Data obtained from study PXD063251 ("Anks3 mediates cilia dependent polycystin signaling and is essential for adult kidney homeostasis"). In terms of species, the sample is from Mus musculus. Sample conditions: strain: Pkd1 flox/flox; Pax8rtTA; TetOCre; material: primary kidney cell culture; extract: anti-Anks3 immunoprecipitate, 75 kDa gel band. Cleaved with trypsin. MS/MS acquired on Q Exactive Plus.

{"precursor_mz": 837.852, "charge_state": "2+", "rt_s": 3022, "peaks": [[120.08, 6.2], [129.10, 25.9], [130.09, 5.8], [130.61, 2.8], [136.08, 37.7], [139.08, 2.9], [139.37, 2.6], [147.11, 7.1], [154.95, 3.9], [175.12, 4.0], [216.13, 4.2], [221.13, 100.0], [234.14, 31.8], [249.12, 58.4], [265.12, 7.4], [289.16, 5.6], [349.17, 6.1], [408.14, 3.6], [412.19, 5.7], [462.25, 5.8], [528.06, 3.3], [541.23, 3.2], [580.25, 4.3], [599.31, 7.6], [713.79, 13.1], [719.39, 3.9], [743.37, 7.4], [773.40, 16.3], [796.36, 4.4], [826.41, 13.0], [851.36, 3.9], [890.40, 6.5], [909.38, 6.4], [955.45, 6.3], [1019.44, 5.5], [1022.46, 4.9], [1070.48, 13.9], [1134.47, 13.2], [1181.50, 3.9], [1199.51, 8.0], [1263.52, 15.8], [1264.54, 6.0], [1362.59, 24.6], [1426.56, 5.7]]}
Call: TFYEDEM[Oxidation]GSHLDSK 0.99
PTMs: oxidation on M7
Calculated mass: 1673.6879 Da
Explained intensity: 79%
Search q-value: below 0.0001
From protein: A-kinase anchor protein 8-like (Akap8l, Q9R0L7)
Residues: 399-412
Taxon: Mus musculus
Peak assignments: [(221.13, "a2"), (249.12, "b2"), (136.08, "imm Y"), (234.14, "y2"), (129.10, "y1-H2O"), (1263.52, "y11"), (1070.48, "y10-CH4SO"), (1134.47, "y10"), (713.79, "y12++"), (826.41, "y8-CH4SO"), (1199.51, "y11-CH4SO"), (599.31, "y5"), (743.37, "y7"), (147.11, "y1"), (890.40, "y8"), (955.45, "y9-CH4SO"), (120.08, "imm F"), (349.17, "y3"), (462.25, "y4"), (130.09, "y1-NH3"), (412.19, "b3"), (1426.56, "y12"), (1019.44, "y9"), (216.13, "y2-H2O"), (408.14, "int(YED)"), (541.23, "b4")]